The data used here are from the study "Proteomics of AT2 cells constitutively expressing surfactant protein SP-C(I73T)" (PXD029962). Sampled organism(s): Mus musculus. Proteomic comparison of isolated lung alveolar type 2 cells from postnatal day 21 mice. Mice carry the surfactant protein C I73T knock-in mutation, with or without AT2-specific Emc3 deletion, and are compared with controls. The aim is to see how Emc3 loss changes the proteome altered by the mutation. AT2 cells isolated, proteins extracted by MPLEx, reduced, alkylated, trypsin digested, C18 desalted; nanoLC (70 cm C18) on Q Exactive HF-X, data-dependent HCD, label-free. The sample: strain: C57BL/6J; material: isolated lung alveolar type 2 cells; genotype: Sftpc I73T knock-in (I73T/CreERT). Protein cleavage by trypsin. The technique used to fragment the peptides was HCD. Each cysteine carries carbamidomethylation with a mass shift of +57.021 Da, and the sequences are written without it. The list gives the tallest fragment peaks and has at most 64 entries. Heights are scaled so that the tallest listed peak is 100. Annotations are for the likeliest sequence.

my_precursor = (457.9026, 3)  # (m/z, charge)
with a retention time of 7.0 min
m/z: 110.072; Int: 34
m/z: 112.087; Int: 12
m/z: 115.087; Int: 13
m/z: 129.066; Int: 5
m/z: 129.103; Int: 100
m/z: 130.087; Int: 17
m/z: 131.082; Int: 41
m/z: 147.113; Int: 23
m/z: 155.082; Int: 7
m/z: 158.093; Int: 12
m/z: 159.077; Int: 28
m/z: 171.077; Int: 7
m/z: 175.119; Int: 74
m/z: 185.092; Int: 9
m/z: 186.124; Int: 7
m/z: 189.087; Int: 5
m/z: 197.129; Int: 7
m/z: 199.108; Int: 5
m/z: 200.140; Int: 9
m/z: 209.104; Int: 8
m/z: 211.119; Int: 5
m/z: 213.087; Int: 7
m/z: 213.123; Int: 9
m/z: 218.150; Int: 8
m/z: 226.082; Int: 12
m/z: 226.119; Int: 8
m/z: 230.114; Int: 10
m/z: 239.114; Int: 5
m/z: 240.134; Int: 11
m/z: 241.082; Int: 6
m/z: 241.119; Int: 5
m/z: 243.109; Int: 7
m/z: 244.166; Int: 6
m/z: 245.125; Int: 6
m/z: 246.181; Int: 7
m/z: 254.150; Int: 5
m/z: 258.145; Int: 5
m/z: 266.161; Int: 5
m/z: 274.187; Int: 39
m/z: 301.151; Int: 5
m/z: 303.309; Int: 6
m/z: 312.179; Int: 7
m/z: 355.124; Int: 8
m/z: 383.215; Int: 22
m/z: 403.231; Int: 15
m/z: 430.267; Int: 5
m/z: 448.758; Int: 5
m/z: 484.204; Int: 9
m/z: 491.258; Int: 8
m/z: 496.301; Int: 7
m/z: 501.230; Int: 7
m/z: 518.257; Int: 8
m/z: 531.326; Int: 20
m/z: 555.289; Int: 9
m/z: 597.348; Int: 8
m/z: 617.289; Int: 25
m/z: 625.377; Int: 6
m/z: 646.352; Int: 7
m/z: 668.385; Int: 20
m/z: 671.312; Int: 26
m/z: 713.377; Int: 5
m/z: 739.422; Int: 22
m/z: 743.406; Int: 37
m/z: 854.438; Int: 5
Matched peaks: y_1 175.119; y_2 274.187; y_3 403.231; y_4 531.326; y_5 646.352; y_6 743.406; b_2 258.145; b_4 501.230; y_1-NH3 158.093; y_7-NH3 854.438; b_2-H2O 240.134; b_2-NH3 241.119; b_3-H2O(2+) 185.092; b_4-NH3 484.204; R-NH3 immonium 112.087
Best match: KEENQPDKEVR - 0.99
PTMs: none
Explained intensity: 30%
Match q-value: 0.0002
Protein: Leiomodin-1 (Lmod1, Q8BVA4)
Protein's organism: Mus musculus
Residues the ladder does not order: K1-E2, E3-N4